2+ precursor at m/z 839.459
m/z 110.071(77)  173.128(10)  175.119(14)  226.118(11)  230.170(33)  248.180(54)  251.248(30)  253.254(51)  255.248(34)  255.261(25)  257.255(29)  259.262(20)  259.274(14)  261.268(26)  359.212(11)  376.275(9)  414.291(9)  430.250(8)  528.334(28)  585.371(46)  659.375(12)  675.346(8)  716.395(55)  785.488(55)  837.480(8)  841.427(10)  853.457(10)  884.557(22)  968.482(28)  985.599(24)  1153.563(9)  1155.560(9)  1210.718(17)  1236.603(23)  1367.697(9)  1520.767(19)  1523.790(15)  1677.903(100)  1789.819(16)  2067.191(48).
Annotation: 230.170 cleaved tag; 359.212 b1; 376.275 y1; 430.250 b2; 837.480 y4; 841.427 b5; 1155.560 b7; 1677.903 prec
Potential peptides:
* [+229.1629]-EAFYTWQFK[+229.1629] | 90%
Mods: a TMT 6/10/11-plex tag on the N-terminus and a TMT 6/10/11-plex tag on K9 | Formula: C77[13C]8H118N14[15N]2O19 | Calculated mass: 1676.8968 Da | Matched intensity: 18% | Species: Mytilus galloprovincialis | Measured neutral mass: 1676.903 Da | Residues whose order the peaks leave open: F3-T5, W6-Q7

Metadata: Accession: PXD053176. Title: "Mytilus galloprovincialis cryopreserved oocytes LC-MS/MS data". Material from Mytilus galloprovincialis was analysed. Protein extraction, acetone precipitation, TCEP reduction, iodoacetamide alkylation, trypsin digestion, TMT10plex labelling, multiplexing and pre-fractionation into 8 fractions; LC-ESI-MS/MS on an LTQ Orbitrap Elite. The sample: material: oocytes; multiplexed conditions: seawater control, DMSO 1.5 M, ethylene glycol 1.5 M, each cryoprotectant with flash freezing or monitored slow freezing; fraction: 7. Peptides were produced with trypsin as the protease. These spectra were measured on LTQ Orbitrap Elite.